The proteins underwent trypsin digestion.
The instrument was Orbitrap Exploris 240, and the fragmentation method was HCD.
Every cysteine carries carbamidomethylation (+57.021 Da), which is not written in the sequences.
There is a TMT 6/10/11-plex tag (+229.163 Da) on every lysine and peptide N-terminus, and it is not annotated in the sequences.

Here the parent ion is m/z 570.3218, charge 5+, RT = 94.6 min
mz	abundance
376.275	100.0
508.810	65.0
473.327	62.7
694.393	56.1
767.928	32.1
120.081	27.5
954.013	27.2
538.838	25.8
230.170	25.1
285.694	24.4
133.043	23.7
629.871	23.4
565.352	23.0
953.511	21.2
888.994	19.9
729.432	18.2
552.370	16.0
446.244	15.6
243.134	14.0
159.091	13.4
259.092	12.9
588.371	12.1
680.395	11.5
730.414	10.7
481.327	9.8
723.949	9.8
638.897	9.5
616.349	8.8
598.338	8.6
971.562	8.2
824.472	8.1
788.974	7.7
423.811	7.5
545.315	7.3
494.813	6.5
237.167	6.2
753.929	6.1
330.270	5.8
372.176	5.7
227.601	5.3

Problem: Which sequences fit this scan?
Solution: TDVNKIEEFLEEVLCPPK
Probability correct: 0.99

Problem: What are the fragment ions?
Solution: [(376.275, "y1"), (473.327, "y2"), (237.167, "y2++"), (285.694, "y3++"), (730.414, "y4"), (446.244, "b2"), (545.315, "b3"), (508.810, "b5++"), (565.352, "b6++"), (629.871, "b7++"), (694.393, "b8++"), (767.928, "b9++"), (824.472, "b10++"), (888.994, "b11++"), (953.511, "b12++"), (552.370, "y3-H2O"), (243.134, "IE internal"), (259.092, "EE internal"), (372.176, "IEE internal"), (729.432, "KIEE internal"), (120.081, "imm F"), (133.043, "imm C(cam)"), (230.170, "intact tag"), (954.013, "b12++ M+1")]

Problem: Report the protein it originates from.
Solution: Chloride intracellular channel protein 4 (Clic4, Q9QYB1), residues 86 to 103.

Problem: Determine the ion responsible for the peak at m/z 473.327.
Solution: The peak at m/z 473.327 is the ion y2, which here means the last 2 residues (PK), charge 1+.

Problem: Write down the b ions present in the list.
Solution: b2, b3, b5, b6, b7, b8, b9, b10, b11 and b12.